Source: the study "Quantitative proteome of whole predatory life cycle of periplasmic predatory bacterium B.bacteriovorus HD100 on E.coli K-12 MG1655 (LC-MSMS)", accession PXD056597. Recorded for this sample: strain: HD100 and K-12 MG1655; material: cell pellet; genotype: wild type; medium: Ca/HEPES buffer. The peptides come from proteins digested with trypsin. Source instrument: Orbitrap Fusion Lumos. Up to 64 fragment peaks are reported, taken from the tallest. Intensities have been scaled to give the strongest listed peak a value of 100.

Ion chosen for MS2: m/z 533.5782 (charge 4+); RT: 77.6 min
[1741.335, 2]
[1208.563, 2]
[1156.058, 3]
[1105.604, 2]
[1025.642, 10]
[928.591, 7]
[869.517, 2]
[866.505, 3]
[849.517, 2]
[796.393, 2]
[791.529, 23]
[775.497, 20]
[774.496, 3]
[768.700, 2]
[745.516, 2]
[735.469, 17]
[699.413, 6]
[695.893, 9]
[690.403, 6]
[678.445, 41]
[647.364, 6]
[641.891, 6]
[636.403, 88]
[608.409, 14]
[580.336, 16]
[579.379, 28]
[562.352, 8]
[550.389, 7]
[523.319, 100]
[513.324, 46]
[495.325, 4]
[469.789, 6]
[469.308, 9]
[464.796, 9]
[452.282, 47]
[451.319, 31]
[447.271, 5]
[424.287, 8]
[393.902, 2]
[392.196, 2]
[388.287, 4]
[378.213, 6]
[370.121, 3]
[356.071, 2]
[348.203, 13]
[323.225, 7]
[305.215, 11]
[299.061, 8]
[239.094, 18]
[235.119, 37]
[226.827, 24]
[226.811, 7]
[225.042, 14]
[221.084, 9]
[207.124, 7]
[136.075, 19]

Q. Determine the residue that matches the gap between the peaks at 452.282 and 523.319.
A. Measured gap 71.037 versus residue mass 71.037: a match to alanine (A).

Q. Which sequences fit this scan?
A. (tmtpro)-FALVNTGVPHLVQK(tmtpro) - 99%

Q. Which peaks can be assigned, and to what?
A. 451.319 y1, 579.379 y2, 678.445 y3, 791.529 y4, 928.591 y5, 464.796 y5++, 1025.642 y6, 513.324 y6++, 641.891 y9++, 452.282 b1, 523.319 b2, 636.403 b3, 735.469 b4, 849.517 b5, 562.352 y2-NH3, 774.496 y4-NH3, 690.403 y10-NH3++, 424.287 a1, 495.325 a2, 608.409 a3, 207.124 int(PH-CO), 235.119 int(PH), 348.203 int(PHL), 447.271 int(VPHL), 305.215 tag ion

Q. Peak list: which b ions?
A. b1, b2, b3, b4 and b5.

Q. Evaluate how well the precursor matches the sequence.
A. Since the calculated m/z is 533.5775, the error works out to +1.2 ppm.